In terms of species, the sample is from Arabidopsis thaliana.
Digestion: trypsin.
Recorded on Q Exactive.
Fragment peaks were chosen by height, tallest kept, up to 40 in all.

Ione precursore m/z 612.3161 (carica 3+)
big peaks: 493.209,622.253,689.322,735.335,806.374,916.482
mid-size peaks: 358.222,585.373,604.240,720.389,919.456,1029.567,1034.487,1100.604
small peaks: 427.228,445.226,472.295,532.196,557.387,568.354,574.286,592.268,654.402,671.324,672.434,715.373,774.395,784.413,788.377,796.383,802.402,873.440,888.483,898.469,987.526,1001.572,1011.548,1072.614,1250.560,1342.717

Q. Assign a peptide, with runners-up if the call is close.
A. KVPFISEDIALEC[Carbamidomethyl]EGK 99%

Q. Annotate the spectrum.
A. b4+ 472.295, y4+ 493.209, b5-NH3+ 568.354, internal PFISE 574.286, b5+ 585.373, y5-H2O+ 604.240, y5+ 622.253, b6-H2O+ 654.402, y6+ 735.335, y7+ 806.374, a8+ 888.483, b8-H2O+ 898.469, b8+ 916.482, y8+ 919.456, a9+ 1001.572, b9-H2O+ 1011.548, b9+ 1029.567, y9+ 1034.487, a10+ 1072.614, b10+ 1100.604, y11+ 1250.560

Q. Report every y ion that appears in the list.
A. y4, y5, y6, y7, y8, y9 and y11.

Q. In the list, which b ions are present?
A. b4, b5, b8, b9 and b10.

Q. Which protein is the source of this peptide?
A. Photosystem I reaction center subunit N, chloroplastic (PSAN, P49107), residues 143 to 158.

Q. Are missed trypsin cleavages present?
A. 1 (after K1).